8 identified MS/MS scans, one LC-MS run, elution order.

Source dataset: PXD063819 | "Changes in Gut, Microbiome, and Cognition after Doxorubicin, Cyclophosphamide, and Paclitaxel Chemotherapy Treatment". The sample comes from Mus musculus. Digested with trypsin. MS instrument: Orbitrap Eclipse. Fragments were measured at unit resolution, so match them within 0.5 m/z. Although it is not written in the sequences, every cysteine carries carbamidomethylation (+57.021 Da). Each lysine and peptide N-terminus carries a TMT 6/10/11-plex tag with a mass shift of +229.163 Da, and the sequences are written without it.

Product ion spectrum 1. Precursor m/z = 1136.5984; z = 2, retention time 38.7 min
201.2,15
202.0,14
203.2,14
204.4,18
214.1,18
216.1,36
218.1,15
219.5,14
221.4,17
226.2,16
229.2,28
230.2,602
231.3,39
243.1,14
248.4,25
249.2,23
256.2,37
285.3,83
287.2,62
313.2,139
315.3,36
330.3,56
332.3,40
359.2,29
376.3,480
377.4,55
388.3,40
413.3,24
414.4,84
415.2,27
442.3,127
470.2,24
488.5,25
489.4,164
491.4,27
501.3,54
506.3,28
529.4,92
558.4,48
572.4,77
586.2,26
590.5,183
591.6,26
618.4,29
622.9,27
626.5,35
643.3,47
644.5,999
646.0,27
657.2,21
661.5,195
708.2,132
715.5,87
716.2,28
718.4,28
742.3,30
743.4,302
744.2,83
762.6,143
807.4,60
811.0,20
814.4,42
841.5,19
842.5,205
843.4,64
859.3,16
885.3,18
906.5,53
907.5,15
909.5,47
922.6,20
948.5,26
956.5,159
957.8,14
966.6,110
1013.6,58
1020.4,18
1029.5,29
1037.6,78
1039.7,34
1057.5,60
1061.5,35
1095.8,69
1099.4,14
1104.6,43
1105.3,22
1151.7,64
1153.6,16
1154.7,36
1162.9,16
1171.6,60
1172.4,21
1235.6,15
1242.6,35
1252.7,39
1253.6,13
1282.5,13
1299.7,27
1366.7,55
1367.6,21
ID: M[Oxidation]ESDVVNTNAGFTATLK (near certain, 99%)
Formula: C92[13C]8H164N22[15N]2O33S
From protein: Sucrase-isomaltase, intestinal (Mgam, A0A571BF69)
Order not shown by the fragments: M1-E2, S3-D4
Fragment ions: 644.5 (y4-NH3), 376.3 (y1), 661.5 (y4), 590.5 (y3), 489.4 (y2), 762.6 (y5), 708.2 (b4), 966.6 (y7), 1037.6 (y8), 572.4 (y3-H2O), 1151.7 (y9), 807.4 (b5), 1366.7 (y11), 906.5 (b6), 909.5 (y6), 1104.6 (b8-NH3), 1252.7 (y10), 359.2 (y1-NH3), 506.3 (b2), 591.6 (y3 iso1), 1367.6 (y11 iso1), 907.5 (b6 iso1), 1235.6 (b9), 1253.6 (y10 iso1)

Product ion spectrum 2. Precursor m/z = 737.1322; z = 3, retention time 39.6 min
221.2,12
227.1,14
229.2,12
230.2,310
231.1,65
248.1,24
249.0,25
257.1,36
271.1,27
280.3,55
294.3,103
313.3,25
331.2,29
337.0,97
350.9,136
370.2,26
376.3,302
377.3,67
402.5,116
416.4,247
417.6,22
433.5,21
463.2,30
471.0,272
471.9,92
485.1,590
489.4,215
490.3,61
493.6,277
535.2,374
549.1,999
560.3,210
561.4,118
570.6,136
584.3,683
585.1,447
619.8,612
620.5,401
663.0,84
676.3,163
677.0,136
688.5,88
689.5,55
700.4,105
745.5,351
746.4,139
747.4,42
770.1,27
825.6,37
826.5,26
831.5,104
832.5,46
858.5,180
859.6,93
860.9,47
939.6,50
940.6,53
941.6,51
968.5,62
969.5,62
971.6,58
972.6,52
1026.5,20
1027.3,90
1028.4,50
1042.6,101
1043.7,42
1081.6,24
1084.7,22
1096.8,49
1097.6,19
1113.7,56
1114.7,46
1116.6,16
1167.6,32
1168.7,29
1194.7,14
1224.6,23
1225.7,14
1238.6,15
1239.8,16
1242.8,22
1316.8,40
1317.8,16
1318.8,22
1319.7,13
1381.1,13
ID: KLMHQAALLGQALK (near certain, 99%)
Formula: C92[13C]12H180N23[15N]3O23S
From protein: Thioredoxin reductase 1, cytoplasmic (Txnrd1, Q9JMH6)
Order not shown by the fragments: none
Fragment ions: 549.1 (b5 2+), 584.3 (b6 2+), 619.8 (b7 2+), 485.1 (b4 2+), 745.5 (y5), 376.3 (y1), 416.4 (b3 2+), 489.4 (y2), 560.3 (y3), 858.5 (y6), 676.3 (b8 2+), 746.4 (y5 iso1), 350.9 (b2 2+), 700.4 (b2), 831.5 (b3), 294.3 (b1 2+), 1042.6 (y8), 859.6 (y6 iso1), 688.5 (y4), 377.3 (y1 iso1), 968.5 (b4), 490.3 (y2 iso1), 971.6 (y7), 1113.7 (y9), 940.6 (a4), 860.9 (b12 2+), 832.5 (b3 iso1), 1114.7 (y9 iso1), 1043.7 (y8 iso1), 825.6 (b11 2+), 1167.6 (b6), 1168.7 (b6 iso1)

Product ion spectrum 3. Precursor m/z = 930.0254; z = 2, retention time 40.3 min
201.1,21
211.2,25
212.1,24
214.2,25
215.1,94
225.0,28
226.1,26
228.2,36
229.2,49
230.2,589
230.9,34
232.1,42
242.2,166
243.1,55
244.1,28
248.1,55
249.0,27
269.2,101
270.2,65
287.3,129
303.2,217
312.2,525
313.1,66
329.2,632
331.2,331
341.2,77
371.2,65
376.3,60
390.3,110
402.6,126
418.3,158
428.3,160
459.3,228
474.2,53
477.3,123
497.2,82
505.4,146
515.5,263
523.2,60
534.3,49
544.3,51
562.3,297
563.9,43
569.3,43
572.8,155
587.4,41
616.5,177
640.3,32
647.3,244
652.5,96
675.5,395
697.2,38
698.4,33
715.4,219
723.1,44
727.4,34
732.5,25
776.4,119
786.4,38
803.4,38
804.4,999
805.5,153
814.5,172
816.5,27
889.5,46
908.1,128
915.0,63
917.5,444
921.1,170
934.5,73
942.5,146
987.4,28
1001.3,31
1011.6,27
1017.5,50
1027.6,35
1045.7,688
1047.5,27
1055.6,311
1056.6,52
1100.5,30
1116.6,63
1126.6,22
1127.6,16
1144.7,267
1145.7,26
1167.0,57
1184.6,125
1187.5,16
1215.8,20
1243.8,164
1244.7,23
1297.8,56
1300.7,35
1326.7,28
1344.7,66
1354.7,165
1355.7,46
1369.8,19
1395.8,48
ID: TSSGLELQVVTSVPGR (near certain, 99%)
Formula: C77[13C]4H140N21[15N]O27
From protein: Glutathione reductase, mitochondrial (Gsr, P47791)
Order not shown by the fragments: G15-R16
Fragment ions: 804.4 (b6), 1045.7 (b8), 329.2 (y3), 312.2 (y3-NH3), 917.5 (b7), 675.5 (b5), 331.2 (b1), 1055.6 (y10), 562.3 (b4), 1144.7 (b9), 515.5 (y5), 647.3 (a5), 715.4 (y7), 303.2 (a1), 616.5 (y6), 814.5 (y8), 921.1 (prec-H2O 2+), 1354.7 (y13), 1243.8 (b10), 428.3 (y4), 418.3 (b2), 805.5 (b6 iso1), 505.4 (b3), 942.5 (y9), 1184.6 (y11), 477.3 (a3), 776.4 (a6), 390.3 (a2), 215.1 (y2-NH3), 497.2 (y5-H2O), 1344.7 (b11), 1116.6 (a9), 1297.8 (y12), 1056.6 (y10 iso1), 544.3 (b4-H2O), 534.3 (a4), 1355.7 (y13 iso1), 889.5 (a7), 232.1 (y2), 786.4 (b6-H2O), 1027.6 (b8-H2O), 1326.7 (b11-H2O), 1145.7 (b9 iso1), 214.2 (y2-H2O), 1244.7 (b10 iso1), 1126.6 (b9-H2O), 1215.8 (a10)

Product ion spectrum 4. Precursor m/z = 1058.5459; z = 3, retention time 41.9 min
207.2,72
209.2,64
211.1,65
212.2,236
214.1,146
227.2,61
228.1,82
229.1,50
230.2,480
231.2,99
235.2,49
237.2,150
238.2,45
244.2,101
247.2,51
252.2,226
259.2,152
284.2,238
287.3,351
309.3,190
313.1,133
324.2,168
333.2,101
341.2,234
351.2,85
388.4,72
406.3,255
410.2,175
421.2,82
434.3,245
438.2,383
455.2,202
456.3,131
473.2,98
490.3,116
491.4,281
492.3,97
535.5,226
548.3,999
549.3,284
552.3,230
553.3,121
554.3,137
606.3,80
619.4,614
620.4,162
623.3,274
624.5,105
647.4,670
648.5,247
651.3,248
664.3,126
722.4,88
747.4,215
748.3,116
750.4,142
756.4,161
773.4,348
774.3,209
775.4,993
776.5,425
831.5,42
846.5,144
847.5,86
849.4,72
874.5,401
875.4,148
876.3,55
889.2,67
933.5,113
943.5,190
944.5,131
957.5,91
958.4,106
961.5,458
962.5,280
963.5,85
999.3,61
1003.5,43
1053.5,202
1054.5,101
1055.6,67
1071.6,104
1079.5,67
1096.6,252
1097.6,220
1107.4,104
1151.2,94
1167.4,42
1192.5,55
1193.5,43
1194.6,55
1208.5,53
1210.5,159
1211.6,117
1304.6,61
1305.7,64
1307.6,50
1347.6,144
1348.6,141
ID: GFGGVQVSPPNENVVVHNPSRPWWER (very likely, 90%)
Formula: C141[13C]4H214N41[15N]O39
Order not shown by the fragments: P9-N13, V14-P19, S20-R21, P22-W23, W24-R26
Fragment ions: 548.3 (b4), 775.4 (b6), 647.4 (b5), 619.4 (a5), 961.5 (b8), 776.5 (b6 iso1), 874.5 (b7), 287.3 (b1), 773.4 (y5), 549.3 (b4 iso1), 491.4 (b3), 962.5 (b8 iso1), 406.3 (a2), 1096.6 (y8-NH3), 648.5 (b5 iso1), 434.3 (b2), 1097.6 (y8-NH3 iso1), 774.3 (y5 iso1), 756.4 (y5-NH3), 259.2 (a1), 875.4 (b7 iso1), 846.5 (a7), 1347.6 (y10-NH3), 1348.6 (y10-NH3 iso1), 490.3 (y3), 1107.4 (y18 2+), 473.2 (y3-NH3 or b3-H2O), 492.3 (b3 iso1), 1079.5 (b19 2+), 831.5 (y13 2+)

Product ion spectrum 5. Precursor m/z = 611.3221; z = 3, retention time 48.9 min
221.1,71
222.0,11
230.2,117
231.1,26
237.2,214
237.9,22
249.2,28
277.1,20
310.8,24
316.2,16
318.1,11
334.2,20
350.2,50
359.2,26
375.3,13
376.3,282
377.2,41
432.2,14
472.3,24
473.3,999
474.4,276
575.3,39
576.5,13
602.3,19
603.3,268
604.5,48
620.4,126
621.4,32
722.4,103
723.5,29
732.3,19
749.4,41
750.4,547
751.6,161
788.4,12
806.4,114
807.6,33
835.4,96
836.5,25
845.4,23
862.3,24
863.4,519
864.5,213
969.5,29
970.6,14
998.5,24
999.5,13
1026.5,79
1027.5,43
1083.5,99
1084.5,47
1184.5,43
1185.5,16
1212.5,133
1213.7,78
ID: EDEFLYGEFPK (near certain, 99%)
Formula: C81[13C]8H128N14[15N]2O25
From protein: Lactase/phlorizin hydrolase (Lct, F8VPT3)
Order not shown by the fragments: D2-E3
Fragment ions: 473.3 (y2), 750.4 (b4), 863.4 (b5), 376.3 (y1), 474.4 (y2 iso1), 603.3 (b3), 237.2 (y2 2+), 864.5 (b5 iso1), 751.6 (b4 iso1), 1212.5 (b8), 620.4 (y3), 806.4 (y5), 722.4 (a4), 1083.5 (b7), 835.4 (a5), 1026.5 (b6), 1213.7 (b8 iso1), 604.5 (b3 iso1), 1084.5 (b7 iso1), 1027.5 (b6 iso1), 749.4 (y4), 377.2 (y1 iso1), 575.3 (a3), 807.6 (y5 iso1), 621.4 (y3 iso1), 969.5 (y6), 359.2 (b1), 310.8 (y3 2+), 845.4 (b5-H2O), 970.6 (y6 iso1)

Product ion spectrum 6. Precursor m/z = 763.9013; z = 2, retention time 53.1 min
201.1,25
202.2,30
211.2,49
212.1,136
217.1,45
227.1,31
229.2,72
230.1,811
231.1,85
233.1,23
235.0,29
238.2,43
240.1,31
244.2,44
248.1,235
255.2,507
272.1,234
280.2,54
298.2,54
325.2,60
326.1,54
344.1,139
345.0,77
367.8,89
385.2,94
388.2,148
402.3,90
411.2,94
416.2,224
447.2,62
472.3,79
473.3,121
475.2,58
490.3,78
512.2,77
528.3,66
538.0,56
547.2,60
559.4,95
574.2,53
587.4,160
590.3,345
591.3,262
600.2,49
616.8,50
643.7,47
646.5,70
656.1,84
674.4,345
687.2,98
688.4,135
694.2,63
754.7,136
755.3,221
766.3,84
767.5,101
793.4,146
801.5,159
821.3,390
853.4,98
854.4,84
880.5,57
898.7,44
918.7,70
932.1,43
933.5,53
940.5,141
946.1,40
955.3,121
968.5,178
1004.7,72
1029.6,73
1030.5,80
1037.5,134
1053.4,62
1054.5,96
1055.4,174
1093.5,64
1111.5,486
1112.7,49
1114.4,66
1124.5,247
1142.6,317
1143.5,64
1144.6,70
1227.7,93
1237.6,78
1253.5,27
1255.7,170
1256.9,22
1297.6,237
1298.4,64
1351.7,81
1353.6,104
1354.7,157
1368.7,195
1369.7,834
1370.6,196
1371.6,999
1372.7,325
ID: WGNSFFSSLPR (near certain, 99%)
Formula: C69[13C]4H104N17[15N]O18
Order not shown by the fragments: P10-R11
Fragment ions: 255.2 (y2-NH3), 1111.5 (y10), 821.3 (b5), 674.4 (b4), 1142.6 (b8), 1124.5 (b8-H2O), 272.1 (y2), 416.2 (b1), 968.5 (b6), 1055.4 (b7), 1255.7 (b9), 587.4 (b3), 388.2 (a1), 793.4 (a5), 940.5 (y8), 688.4 (y6-H2O), 1037.5 (b7-H2O or y9-NH3), 473.3 (b2), 853.4 (y7), 1054.5 (y9), 559.4 (y5 or a3), 385.2 (y3), 1227.7 (a9), 472.3 (y4), 1237.6 (b9-H2O), 646.5 (a4), 1143.5 (b8 iso1), 1093.5 (y10-H2O), 280.2 (y5 2+), 1112.7 (y10 iso1)

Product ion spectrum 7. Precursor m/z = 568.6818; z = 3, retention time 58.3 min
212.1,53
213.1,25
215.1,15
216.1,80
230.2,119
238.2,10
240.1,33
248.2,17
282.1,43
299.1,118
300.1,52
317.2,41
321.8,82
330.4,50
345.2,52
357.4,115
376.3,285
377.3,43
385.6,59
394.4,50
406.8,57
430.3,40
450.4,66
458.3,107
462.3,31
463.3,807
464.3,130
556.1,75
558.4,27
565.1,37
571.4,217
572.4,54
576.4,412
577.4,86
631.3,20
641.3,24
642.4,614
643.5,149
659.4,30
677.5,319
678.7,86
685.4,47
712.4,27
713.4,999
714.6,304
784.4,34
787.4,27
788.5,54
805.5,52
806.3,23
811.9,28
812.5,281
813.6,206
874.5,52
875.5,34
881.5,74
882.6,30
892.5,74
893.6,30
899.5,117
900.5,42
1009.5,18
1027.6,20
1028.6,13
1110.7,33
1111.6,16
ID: DILAAVSQTLSK (near certain, 99%)
Formula: C70[13C]8H136N16[15N]2O23
From protein: Ectonucleoside triphosphate diphosphohydrolase 8 (Entpd8, Q8K0L2)
Order not shown by the fragments: none
Fragment ions: 713.4 (b5), 463.3 (y2), 642.4 (b4), 576.4 (y3), 677.5 (y4), 714.6 (b5 iso1), 376.3 (y1), 812.5 (b6), 571.4 (b3), 643.5 (b4 iso1), 464.3 (y2 iso1), 899.5 (b7), 357.4 (b5 2+), 458.3 (b2), 678.7 (y4 iso1), 577.4 (y3 iso1), 321.8 (b4 2+), 892.5 (y6), 881.5 (b7-H2O), 450.4 (b7 2+), 406.8 (b6 2+), 572.4 (b3 iso1), 788.5 (y5-NH3), 805.5 (y5), 874.5 (y6-H2O), 345.2 (b1), 685.4 (a5), 377.3 (y1 iso1), 900.5 (b7 iso1), 317.2 (a1), 430.3 (a2), 1110.7 (b9-H2O), 893.6 (y6 iso1), 659.4 (y4-H2O), 882.6 (b7-H2O iso1), 806.3 (y5 iso1), 1027.6 (b8), 1028.6 (b8 iso1)

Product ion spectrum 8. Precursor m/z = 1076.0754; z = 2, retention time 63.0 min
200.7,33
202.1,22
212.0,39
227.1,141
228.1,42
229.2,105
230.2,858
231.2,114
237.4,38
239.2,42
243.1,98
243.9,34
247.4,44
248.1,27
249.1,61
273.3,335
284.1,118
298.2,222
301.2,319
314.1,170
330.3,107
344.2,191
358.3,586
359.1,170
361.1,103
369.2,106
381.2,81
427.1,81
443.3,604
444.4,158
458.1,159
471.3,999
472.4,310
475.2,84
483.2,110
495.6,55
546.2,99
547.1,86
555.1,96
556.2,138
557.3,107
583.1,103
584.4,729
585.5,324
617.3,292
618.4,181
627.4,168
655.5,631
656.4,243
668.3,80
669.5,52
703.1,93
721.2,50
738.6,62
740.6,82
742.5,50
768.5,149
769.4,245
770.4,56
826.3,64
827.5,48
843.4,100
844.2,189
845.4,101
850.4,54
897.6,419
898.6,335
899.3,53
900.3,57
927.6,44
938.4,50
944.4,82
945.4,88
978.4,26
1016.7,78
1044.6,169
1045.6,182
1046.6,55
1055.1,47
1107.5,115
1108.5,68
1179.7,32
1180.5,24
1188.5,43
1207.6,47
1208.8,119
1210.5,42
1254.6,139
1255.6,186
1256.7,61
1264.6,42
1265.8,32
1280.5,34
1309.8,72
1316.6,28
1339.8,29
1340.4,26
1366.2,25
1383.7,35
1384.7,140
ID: AGLLALEFYTPEAANWR (near certain, 99%)
Formula: C98[13C]4H152N23[15N]O27
From protein: Dipeptidyl peptidase 3 (Dpp3, Q99KK7)
Order not shown by the fragments: P11-E12, W16-R17
Fragment ions: 471.3 (b3), 584.4 (b4), 655.5 (b5), 443.3 (a3), 358.3 (b2), 897.6 (b7 or y15 2+), 273.3 (a1), 585.5 (b4 iso1), 301.2 (b1), 472.4 (b3 iso1), 617.3 (y5), 656.4 (b5 iso1), 344.2 (y2-NH3), 359.1 (b2 iso1), 1044.6 (b8), 627.4 (a5), 458.1 (y3-NH3), 768.5 (b6), 1254.6 (y10), 1107.5 (y9), 330.3 (a2), 361.1 (y2), 843.4 (y7), 546.2 (y4), 475.2 (y3), 740.6 (a6), 944.4 (y8), 1016.7 (a8), 1108.5 (y9 iso1), 1207.6 (b9), 1383.7 (y11)